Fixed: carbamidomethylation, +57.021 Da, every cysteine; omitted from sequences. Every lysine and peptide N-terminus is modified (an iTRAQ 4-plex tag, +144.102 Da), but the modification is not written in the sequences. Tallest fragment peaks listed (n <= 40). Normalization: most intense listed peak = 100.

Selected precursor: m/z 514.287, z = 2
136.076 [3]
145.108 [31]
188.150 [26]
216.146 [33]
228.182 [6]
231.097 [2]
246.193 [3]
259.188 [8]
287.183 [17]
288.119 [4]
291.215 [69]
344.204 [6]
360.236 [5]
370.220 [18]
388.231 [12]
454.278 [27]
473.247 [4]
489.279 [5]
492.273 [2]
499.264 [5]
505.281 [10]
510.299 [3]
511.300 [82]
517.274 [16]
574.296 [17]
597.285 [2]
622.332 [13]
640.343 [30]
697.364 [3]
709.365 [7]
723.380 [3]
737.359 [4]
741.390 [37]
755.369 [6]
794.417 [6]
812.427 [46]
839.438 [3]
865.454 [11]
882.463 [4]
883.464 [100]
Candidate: AATEGYK
Certainty: 0.99
Mods: only the fixed ones
Chemical formula: C40[13C]6H74N10[15N]2O14
Monoisotopic mass: 1026.5589 Da
Share of listed intensity explained: 78%
Bond coverage: 6 of 6
Protein: Isoaspartyl peptidase/L-asparaginase (Asrgl1, Q8C0M9)
Organism: Mus musculus
Order not fixed by the main ion series: none
Fragment ions:
291.215	y(1)+
454.278	y(2)+
511.300	y(3)+
640.343	y(4)+
741.390	y(5)+
812.427	y(6)+
216.146	b(1)+
287.183	b(2)+
388.231	b(3)+
517.274	b(4)+
574.296	b(5)+
737.359	b(6)+
622.332	y(4)-H2O+
723.380	y(5)-H2O+
794.417	y(6)-H2O+
370.220	b(3)-H2O+
499.264	b(4)-H2O+
188.150	a(1)+
259.188	a(2)+
360.236	a(3)+
489.279	a(4)+
709.365	a(6)+
505.281	precursor-H2O++
231.097	TE internal
288.119	TEG internal
136.076	immonium Y
145.108	tag ion

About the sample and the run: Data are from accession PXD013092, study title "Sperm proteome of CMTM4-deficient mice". The sample under study is from Mus musculus. Experimental condition: material: sperm; itraq mix: Cmtm4 knockout and wild type. Protease for the digest: trypsin. Spectra from Q Exactive.